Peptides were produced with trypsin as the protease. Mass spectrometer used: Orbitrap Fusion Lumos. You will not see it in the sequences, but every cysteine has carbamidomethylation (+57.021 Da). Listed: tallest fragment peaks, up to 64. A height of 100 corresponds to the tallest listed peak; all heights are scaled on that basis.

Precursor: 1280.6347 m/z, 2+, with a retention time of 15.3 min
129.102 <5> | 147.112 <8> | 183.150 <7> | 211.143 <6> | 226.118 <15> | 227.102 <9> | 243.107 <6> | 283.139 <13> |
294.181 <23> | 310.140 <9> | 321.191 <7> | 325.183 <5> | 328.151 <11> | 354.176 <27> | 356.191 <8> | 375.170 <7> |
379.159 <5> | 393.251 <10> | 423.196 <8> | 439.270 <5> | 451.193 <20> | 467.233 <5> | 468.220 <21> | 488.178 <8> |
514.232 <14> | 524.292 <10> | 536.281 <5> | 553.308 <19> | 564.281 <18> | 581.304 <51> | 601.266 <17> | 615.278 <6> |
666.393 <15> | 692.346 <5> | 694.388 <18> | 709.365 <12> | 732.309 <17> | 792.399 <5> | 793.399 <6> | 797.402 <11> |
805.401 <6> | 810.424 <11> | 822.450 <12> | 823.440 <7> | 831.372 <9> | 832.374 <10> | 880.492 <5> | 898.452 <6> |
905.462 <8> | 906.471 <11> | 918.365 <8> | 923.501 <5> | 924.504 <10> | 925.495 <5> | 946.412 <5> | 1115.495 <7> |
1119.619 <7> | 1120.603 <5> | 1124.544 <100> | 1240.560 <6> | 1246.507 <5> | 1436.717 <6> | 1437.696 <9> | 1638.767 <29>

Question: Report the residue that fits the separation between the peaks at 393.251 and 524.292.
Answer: Gap 131.041: methionine (M), residue mass 131.040.

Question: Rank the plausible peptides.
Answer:
* IPQGANLQTPVMADPETCLMVFK (confidence 99%)

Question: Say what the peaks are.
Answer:
  129.102 y1-H2O
  147.112 y1
  183.150 a2
  211.143 b2
  226.118 internal PQ
  227.102 internal PE
  243.107 internal GAN
  283.139 internal PQG
  294.181 y2
  310.140 internal PET-H2O
  321.191 b3-H2O
  328.151 internal PET
  354.176 internal PQGA
  356.191 internal NLQ
  375.170 internal TCL
  393.251 y3
  468.220 internal PQGAN
  488.178 internal PETC
  514.232 internal PVMAD
  524.292 y4
  553.308 a6
  564.281 b6-NH3
  581.304 b6
  601.266 internal PETCL
  666.393 a7
  694.388 b7
  732.309 internal PETCLM
  797.402 y6
  822.450 b8
  898.452 y7
  906.471 b9-NH3
  923.501 b9
  1119.619 b11
  1124.544 y9
  1436.717 b14